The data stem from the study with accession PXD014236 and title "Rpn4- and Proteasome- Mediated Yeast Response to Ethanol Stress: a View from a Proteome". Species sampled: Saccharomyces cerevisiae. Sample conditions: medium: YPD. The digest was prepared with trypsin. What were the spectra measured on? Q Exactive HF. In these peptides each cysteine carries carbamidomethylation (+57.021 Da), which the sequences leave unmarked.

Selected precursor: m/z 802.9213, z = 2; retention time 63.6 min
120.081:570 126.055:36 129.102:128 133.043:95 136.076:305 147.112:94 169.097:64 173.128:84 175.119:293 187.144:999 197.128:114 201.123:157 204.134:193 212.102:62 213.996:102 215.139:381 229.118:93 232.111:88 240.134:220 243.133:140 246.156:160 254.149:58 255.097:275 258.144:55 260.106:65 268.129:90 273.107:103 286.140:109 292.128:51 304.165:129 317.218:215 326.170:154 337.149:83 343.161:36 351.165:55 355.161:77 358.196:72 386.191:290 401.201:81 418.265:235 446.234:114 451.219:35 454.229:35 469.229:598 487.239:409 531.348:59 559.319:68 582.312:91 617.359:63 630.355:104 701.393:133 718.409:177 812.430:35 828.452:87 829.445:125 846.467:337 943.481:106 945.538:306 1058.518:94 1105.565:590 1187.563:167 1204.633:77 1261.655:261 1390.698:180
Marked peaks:
175.119: y1 +R
617.359: y5
718.409: y6 +T
846.467: y7 +Q
945.538: y8 +V
1105.565: y9 +C
1204.633: y10 +V
1261.655: y11 +G
1390.698: y12 +E
215.139: b2 +TI
401.201: b4 +EG
828.452: y7-H2O
829.445: y7-NH3
197.128: b2-H2O
326.170: b3-H2O
187.144: a2
173.128: TV-CO internal
201.123: TV internal
232.111: VC-CO internal
243.133: IE internal
260.106: VC internal
268.129: EGV-H2O internal
286.140: EGV internal
133.043: imm. C(cam)
Match: TIEGVCVQTETVLR 99%
PTMs: only the fixed ones
Molecular formula: C67H117N19O24S
Theoretical neutral mass: 1603.8240 Da
Share of listed intensity explained: 47%
Backbone bonds with an ion: 9 of 13
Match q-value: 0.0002
Protein match: Elongation factor 2 (EFT1, P32324)
Residues: 131-144
Species: Saccharomyces cerevisiae
Observed mass: 1603.828 Da
Order not fixed by the main ion series: T1-I2, E10-L13